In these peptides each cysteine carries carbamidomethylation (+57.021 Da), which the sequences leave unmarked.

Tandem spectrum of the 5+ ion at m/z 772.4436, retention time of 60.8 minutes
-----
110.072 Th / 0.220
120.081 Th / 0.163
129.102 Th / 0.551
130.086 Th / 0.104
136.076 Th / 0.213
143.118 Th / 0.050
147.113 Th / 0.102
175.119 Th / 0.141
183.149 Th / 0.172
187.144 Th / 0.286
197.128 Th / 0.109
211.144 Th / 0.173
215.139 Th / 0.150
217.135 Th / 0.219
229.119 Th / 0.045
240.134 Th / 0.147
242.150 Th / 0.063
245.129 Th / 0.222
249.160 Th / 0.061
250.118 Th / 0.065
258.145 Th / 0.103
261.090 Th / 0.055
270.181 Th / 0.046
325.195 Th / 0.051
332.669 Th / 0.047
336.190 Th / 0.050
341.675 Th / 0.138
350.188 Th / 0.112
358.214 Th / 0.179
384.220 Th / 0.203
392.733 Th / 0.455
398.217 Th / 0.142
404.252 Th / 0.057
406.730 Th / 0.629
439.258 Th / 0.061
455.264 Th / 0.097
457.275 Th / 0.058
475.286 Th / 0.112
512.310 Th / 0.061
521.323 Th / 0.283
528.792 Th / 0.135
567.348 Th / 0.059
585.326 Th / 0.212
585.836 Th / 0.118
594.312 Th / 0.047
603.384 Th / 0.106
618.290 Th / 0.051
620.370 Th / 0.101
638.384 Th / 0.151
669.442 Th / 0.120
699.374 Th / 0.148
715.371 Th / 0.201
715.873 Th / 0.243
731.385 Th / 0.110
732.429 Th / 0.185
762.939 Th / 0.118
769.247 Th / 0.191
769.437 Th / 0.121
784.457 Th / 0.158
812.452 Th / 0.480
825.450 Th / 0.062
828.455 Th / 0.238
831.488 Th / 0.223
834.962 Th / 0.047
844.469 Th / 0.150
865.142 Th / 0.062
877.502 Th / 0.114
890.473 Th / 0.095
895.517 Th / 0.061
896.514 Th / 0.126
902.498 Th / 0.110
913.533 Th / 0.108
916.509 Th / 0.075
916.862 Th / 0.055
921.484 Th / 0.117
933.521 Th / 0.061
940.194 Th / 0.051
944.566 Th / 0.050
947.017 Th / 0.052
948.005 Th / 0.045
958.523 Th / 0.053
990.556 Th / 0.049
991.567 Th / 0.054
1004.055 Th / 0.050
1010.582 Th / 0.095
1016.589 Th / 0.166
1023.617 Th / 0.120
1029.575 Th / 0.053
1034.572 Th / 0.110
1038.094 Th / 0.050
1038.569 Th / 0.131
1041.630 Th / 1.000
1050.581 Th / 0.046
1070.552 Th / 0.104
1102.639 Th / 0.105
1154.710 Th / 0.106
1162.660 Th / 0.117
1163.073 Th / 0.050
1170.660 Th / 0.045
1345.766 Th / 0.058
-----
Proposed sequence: RKHNYLPFIMELLKTLAEHQQLIPLVEKAKEK
Conf.: 99%
PTMs: none; Formula: C178H293N47O46S; Error: +1.6 ppm; Explained intensity: 67%; Backbone bonds with an ion: 18 of 31; Source protein: Ubiquitin carboxyl-terminal hydrolase isozyme L5 (UCHL5, Q9Y5K5); Protein's organism: Homo sapiens; Residues whose order the peaks leave open: R1-Y5, M10-E11, T15-A17, E18-L22, K30-E31
Peaks accounted for: H immonium (110.072); F immonium (120.081); y1-H2O (129.102); y1-NH3 (130.086); Y immonium (136.076); y1 (147.113); int. LP-CO (183.149); int. TL-CO (187.144); int. TL-H2O (197.128); int. LP (211.144); int. TL (215.139); int. PF-CO (217.135); int. VE (229.119); int. QL (242.150); int. PF (245.129); y2-H2O (258.145); int. ME (261.090); b5-NH3++ (341.675); b5++ (350.188); int. LPF (358.214); b6-NH3++ (398.217); y3 (404.252); b6++ (406.730); int. PLVE (439.258); b7++ (455.264); y4-H2O (457.275); y4 (475.286); y9-H2O++ (512.310); y9++ (521.323); b8++ (528.792); int. PLVEK (567.348); b9++ (585.326); y5 (603.384); int. PLVEKA (638.384); b5 (699.374); b11++ (715.371); b11++ isotope (715.873); int. PFIMEL (731.385); y6 (732.429); a6 (784.457); b6 (812.452); b13++ (828.455); y7 (831.488); y15++ (895.517); y8 (944.566); b16-H2O++ (990.556); y9-H2O (1023.617); y18-NH3++ (1029.575); y18++ (1038.094); b8-H2O (1038.569); y9 (1041.630); y10 (1154.710)

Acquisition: Sample: Homo sapiens. The peptides come from proteins digested with trypsin. For these spectra the fragmentation method was HCD.